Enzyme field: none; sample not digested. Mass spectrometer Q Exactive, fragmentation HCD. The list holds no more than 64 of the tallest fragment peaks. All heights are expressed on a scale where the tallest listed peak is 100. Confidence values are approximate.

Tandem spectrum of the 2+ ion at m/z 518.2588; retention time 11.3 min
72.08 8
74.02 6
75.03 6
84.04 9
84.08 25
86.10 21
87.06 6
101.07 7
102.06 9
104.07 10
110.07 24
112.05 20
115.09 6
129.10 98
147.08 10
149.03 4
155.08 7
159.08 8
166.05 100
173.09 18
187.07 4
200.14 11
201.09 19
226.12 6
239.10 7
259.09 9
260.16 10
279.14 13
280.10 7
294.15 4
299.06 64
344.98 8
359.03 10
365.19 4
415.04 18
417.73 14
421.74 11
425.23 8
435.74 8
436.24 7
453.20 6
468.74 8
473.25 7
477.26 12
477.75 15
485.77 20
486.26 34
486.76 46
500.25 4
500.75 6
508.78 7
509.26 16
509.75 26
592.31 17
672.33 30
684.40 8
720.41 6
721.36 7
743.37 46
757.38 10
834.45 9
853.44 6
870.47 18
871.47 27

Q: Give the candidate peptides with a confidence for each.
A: GEKKNEALM(+15.99) (95%)

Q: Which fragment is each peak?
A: [(166.05, "y1 +M(+15.99)"), (279.14, "y2 +L"), (721.36, "y6"), (425.23, "y7++ +K"), (187.07, "b2 +GE"), (757.38, "b7"), (870.47, "b8 +L"), (435.74, "b8++"), (853.44, "b8-NH3"), (159.08, "a2"), (486.26, "parent-CH4SO++"), (509.26, "parent-H2O++"), (509.75, "parent-NH3++"), (84.04, "immonium E-H2O"), (84.08, "immonium K-NH3"), (86.10, "immonium L/I"), (87.06, "immonium N"), (102.06, "immonium E")]

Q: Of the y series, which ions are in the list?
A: y1, y2, y6 and y7.

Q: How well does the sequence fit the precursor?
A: With a calculated m/z of 518.2606, the error comes to -3.5 ppm.

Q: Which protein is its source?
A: PHD finger protein 3 (PHF3, Q92576), residues 266 to 274.

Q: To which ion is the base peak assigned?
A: mz=166.05; ion=y1; description=the last residue (M), charge 1+